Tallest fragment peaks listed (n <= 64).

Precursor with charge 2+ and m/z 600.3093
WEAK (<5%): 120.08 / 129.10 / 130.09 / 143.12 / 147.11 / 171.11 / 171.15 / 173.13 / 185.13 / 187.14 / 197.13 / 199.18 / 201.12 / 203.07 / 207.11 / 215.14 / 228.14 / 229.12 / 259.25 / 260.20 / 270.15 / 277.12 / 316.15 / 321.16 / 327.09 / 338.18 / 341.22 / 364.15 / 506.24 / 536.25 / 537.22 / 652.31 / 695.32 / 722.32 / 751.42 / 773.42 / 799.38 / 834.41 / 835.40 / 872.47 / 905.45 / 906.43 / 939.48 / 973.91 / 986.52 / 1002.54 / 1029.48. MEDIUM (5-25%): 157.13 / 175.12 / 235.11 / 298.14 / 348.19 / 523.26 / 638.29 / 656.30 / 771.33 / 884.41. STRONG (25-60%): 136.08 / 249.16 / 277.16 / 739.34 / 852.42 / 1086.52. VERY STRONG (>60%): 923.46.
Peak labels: 175.12 -> y1+ +R | 338.18 -> y2+ +Y | 523.26 -> y4+ +NA | 638.29 -> y5+ +D | 739.34 -> y6+ +T | 852.42 -> y7+ +I | 923.46 -> y8+ +A | 1086.52 -> y9+ +Y | 277.16 -> b2+ +IY | 348.19 -> b3+ +A | 321.16 -> y2-NH3+ | 506.24 -> y4-NH3+ | 722.32 -> y6-NH3+ | 834.41 -> y7-H2O+ | 835.40 -> y7-NH3+ | 905.45 -> y8-H2O+ | 249.16 -> a2+ | 157.13 -> internal-AI-CO | 185.13 -> internal-AI | 187.14 -> internal-IT-CO | 197.13 -> internal-IT-H2O | 207.11 -> internal-YA-CO | 215.14 -> internal-IT | 235.11 -> internal-YA | 136.08 -> Y immonium
Top hit: IYAITDNAYR
Confidence in the match: almost certain
Mods: none; Mass error: +4.8 ppm; Matched intensity: 75%; Bonds covered: 8 of 9; Observed mass: 1198.604 Da; Peptide ends: one end was not made by the enzyme

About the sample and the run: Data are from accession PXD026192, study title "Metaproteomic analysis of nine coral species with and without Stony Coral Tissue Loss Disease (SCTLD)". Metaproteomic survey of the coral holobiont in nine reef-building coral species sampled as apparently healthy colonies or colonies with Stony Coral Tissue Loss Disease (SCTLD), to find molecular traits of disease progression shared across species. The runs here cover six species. Recorded for this sample: organism: Colpophyllia natans; material: coral nubbin (tissue with skeleton). Peptides were produced with trypsin as the protease. Tandem mass spectra were obtained on Orbitrap Fusion Lumos.